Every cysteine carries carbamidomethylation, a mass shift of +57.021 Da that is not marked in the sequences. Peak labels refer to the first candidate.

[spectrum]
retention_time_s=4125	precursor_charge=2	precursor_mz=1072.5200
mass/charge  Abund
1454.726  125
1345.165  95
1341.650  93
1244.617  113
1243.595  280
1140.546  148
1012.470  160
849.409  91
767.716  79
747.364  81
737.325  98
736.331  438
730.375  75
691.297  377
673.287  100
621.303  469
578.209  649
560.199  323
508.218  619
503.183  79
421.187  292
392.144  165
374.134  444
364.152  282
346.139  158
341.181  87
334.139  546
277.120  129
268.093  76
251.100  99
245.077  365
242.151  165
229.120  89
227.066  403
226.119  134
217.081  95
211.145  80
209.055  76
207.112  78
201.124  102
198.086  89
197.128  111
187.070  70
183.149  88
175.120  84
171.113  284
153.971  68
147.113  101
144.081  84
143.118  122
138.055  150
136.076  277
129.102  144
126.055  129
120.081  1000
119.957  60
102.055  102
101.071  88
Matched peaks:
- 147.113: y1
- 421.187: y3
- 508.218: y4
- 621.303: y5
- 736.331: y6
- 849.409: y7
- 1012.470: y8
- 1140.546: y9
- 245.077: b2
- 392.144: b3
- 578.209: b5
- 691.297: b6
- 129.102: y1-H2O
- 227.066: b2-H2O
- 374.134: b3-H2O
- 503.183: b4-H2O
- 560.199: b5-H2O
- 673.287: b6-H2O
- 217.081: a2
- 364.152: a3
- 143.118: internal GL-CO
- 171.113: internal GL
- 187.070: internal EG
- 201.124: internal LS
- 229.120: internal LD
- 242.151: internal LQ
- 277.120: internal FE
- 334.139: internal FEG
- 101.071: Q immonium
- 102.055: E immonium
- 120.081: F immonium
- 136.076: Y immonium
Potential peptides:
#1 [Acetyl]-DSFEGLLSLQYLDLSCNK (99%)
PTMs: acetylation on the N-terminus
Formula: C94H146N22O33S
Monoisotopic mass: 2143.0143 Da
Error: +5.2 ppm
Explained intensity: 76%
Bonds covered: 12 of 17
Order not fixed by the main ion series: D1-S2, E4-G5, L7-L9, C16-N17

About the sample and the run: Species sampled: Homo sapiens. Experimental condition: material: ejaculated spermatozoa. Proteins were proteolysed with trypsin. Ion dissociation was performed by HCD.